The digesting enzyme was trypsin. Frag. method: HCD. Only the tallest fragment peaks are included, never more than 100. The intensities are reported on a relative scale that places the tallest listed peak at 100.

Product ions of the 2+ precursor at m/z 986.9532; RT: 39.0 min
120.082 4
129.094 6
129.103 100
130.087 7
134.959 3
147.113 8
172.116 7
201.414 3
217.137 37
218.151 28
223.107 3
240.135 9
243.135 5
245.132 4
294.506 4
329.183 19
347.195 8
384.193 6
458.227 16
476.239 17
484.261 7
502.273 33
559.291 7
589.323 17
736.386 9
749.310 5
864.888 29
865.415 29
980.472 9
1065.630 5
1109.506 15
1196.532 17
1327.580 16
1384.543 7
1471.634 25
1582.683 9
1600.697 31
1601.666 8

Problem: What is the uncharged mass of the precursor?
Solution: 1971.892 Da, i.e. (m/z − 1.00728) × 2.

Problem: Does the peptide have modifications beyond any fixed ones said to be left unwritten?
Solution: Nope.

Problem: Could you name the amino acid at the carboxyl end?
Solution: Lysine, written K.

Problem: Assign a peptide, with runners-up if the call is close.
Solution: MIKEGSMSEDEFIEEAK (confident)

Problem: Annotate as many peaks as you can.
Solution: 120.082 -> imm(F); 129.103 -> y1-H2O; 130.087 -> y1-NH3; 147.113 -> y1; 217.137 -> a2; 218.151 -> y2; 243.135 -> internal-IE; 245.132 -> b2; 329.183 -> y3-H2O; 347.195 -> y3; 458.227 -> y4-H2O; 476.239 -> y4; 484.261 -> b4-H2O; 502.273 -> b4; 559.291 -> b5; 589.323 -> y5; 736.386 -> y6; 864.888 -> y15++; 980.472 -> y8; 1109.506 -> y9; 1196.532 -> y10; 1327.580 -> y11; 1471.634 -> y13; 1582.683 -> y14-H2O; 1600.697 -> y14